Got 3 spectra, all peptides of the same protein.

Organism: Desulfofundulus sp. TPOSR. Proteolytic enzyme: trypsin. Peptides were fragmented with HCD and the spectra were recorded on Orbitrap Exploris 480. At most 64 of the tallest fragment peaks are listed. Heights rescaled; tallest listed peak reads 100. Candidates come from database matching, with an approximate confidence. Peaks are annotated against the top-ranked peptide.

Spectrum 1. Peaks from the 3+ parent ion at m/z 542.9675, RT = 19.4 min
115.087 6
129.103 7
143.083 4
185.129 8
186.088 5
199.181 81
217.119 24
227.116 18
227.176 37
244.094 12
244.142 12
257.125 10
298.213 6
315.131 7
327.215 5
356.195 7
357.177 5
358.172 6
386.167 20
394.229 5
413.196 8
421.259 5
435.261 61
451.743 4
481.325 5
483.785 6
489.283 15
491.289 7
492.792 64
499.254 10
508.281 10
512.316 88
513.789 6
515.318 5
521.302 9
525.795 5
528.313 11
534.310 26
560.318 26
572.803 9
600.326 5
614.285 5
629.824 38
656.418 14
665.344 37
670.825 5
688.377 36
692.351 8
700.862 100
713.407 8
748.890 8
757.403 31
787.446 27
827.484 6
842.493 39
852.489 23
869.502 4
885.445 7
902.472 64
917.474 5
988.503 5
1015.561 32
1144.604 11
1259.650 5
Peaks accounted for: 115.09 [int(AA-CO)] | 129.10 [y1-H2O] | 143.08 [int(AA)] | 185.13 [int(LA)] | 186.09 [int(AN)] | 199.18 [a2] | 227.18 [b2] | 244.09 [int(NE)] | 257.13 [int(AAN)] | 298.21 [b3] | 315.13 [int(ANE)] | 356.20 [int(VQAG)] | 357.18 [int(NEI)] | 386.17 [int(AANE)] | 394.23 [y7++] | 451.74 [y8++] | 489.28 [y4] | 508.28 [y9++] | 560.32 [y5] | 572.80 [y10++] | 629.82 [y11++] | 665.34 [y12++] | 688.38 [y6] | 692.35 [y13-NH3++] | 700.86 [y13++] | 748.89 [y14-NH3++] | 757.40 [y14++] | 787.45 [y7] | 885.45 [y8-NH3] | 902.47 [y8] | 1015.56 [y9] | 1144.60 [y10]
Proposed sequence: ILAANEIDVQAGREK (prob. 99%)

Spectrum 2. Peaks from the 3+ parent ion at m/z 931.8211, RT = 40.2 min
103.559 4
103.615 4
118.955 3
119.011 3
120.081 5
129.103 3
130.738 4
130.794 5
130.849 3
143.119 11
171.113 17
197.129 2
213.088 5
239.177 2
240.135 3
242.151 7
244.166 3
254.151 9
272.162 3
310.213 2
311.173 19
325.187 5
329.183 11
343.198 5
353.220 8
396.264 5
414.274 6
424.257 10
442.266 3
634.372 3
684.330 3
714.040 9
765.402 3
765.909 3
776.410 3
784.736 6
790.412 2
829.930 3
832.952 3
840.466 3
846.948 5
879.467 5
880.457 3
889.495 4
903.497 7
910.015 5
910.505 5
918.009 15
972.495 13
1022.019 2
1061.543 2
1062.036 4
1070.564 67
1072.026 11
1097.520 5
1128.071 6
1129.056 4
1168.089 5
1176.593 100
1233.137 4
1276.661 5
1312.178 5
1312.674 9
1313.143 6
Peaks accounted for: 143.12 [a2] | 171.11 [b2] | 197.13 [int(PV)] | 213.09 [int(PD)] | 242.15 [b3] | 254.15 [int(PVG)] | 272.16 [int(ASL)] | 311.17 [b4-H2O] | 329.18 [b4] | 414.27 [a5] | 424.26 [b5-H2O] | 442.27 [b5] | 765.40 [y13++] | 765.91 [y13++ iso1] | 829.93 [y14++] | 840.47 [y8] | 879.47 [y15++] | 889.50 [b10-H2O] | 972.50 [y17++] | 1022.02 [y18++] | 1061.54 [y19-H2O++] | 1062.04 [y19-NH3++] | 1070.56 [y19++] | 1128.07 [y20++] | 1168.09 [b22++] | 1176.59 [y21++] | 1233.14 [y22++] | 1276.66 [y23++] | 1312.18 [y24++] | 1312.67 [y24++ iso1]
Proposed sequence: AVASLPDPVGEVESM(+15.99)WLRPNGLQVGR (prob. 99%)

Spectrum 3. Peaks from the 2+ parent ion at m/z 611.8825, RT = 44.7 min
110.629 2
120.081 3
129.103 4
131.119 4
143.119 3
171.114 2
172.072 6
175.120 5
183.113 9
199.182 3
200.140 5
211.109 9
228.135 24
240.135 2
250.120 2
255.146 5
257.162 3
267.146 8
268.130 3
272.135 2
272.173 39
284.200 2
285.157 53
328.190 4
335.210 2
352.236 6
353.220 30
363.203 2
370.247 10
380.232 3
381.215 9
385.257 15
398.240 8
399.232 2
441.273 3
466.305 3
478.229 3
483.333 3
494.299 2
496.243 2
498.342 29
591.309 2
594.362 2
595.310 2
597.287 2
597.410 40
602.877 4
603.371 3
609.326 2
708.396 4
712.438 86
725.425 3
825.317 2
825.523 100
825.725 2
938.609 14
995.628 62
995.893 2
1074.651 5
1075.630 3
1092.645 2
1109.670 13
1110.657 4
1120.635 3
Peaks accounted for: 143.12 [int(GL-CO)] | 171.11 [int(GL)] | 172.07 [int(NG)] | 175.12 [y1] | 200.14 [a2] | 211.11 [b2-NH3] | 228.14 [b2] | 255.15 [y2-NH3] | 257.16 [a3] | 267.15 [b3-H2O] | 268.13 [b3-NH3] | 272.17 [y2] | 284.20 [int(GLL)] | 285.16 [b3] | 328.19 [int(LDV)] | 370.25 [a4] | 380.23 [b4-H2O] | 381.22 [b4-NH3] | 385.26 [y3] | 398.24 [b4] | 441.27 [int(LLDV)] | 494.30 [b5-NH3] | 498.34 [y4] | 597.41 [y5] | 602.88 [prec-H2O++] | 603.37 [prec-NH3++] | 609.33 [b6-NH3] | 708.40 [b7-NH3] | 712.44 [y6] | 725.43 [b7] | 825.52 [y7] | 938.61 [y8] | 995.63 [y9] | 1092.65 [y10-NH3] | 1109.67 [y10]
Proposed sequence: LNGLLDVLIPR (prob. 99%)

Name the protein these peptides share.
Gamma-glutamyl phosphate reductase (proA, A0A1M6FHS5, Desulfofundulus thermosubterraneus).

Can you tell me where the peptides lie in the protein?
ILAANEIDVQAGREK (49-63), AVASLPDPVGEVESMWLRPNGLQVGR (89-114), LNGLLDVLIPR (197-207).

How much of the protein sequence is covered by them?
The coverage comes to 52 of 420 residues, or 12%.